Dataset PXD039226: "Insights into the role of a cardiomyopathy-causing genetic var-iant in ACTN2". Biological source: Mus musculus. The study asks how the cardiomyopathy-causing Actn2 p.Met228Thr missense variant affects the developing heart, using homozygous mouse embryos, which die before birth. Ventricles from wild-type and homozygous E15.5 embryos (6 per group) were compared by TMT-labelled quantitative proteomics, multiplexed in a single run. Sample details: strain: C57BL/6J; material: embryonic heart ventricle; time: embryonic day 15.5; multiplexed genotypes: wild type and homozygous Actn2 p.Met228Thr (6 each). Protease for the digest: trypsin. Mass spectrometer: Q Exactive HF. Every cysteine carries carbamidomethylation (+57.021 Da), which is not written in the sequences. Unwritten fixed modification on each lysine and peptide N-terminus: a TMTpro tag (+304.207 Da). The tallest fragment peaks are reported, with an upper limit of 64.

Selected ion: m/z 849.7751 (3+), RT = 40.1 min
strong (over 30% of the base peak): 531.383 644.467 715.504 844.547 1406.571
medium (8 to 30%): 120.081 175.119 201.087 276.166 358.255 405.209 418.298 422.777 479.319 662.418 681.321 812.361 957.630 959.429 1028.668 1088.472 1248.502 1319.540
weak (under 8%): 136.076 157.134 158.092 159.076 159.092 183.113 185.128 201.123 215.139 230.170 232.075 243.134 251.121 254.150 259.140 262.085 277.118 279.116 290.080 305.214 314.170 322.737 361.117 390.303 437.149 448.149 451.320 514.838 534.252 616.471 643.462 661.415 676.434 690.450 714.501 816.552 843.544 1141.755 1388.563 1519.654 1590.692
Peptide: LLIAELAISACEFMFEETR (99%)
Modifications: only the fixed ones | Chemical formula: C108[13C]7H184N24[15N]2O34S2 | Precursor mass error: -2.0 ppm | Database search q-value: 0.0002 | From protein: Long-chain specific acyl-CoA dehydrogenase, mitochondrial (Acadl, P51174) | Position in protein: 293-311 | Taxon: Mus musculus | Order not shown by the fragments: none
Explained peaks:
* 120.081 = immonium F
* 157.134 = internal IA-CO
* 158.092 = y1-NH3
* 159.076 = internal SA
* 175.119 = y1
* 183.113 = internal IS-H2O
* 185.128 = internal IA
* 201.087 = internal AE
* 201.123 = internal IS
* 215.139 = internal EL-CO
* 232.075 = internal AC
* 243.134 = internal EL
* 251.121 = internal FM-CO
* 259.140 = y2-NH3
* 262.085 = internal CE-CO
* 276.166 = y2
* 277.118 = internal EF
* 279.116 = internal FM
* 290.080 = internal CE
* 305.214 = cleaved tag
* 314.170 = internal IAE
* 361.117 = internal ACE
* 390.303 = a1
* 405.209 = y3
* 418.298 = b1
* 437.149 = internal CEF
* 448.149 = internal SACE
* 531.383 = b2
* 534.252 = y4
* 616.471 = a3
* 644.467 = b3
* 681.321 = y5
* 715.504 = b4
* 812.361 = y6
* 816.552 = a5
* 844.547 = b5
* 957.630 = b6
* 959.429 = y7
* 1028.668 = b7
* 1088.472 = y8
* 1141.755 = b8
* 1248.502 = y9
* 1319.540 = y10
* 1388.563 = y11-H2O
* 1406.571 = y11
* 1519.654 = y12
* 1590.692 = y13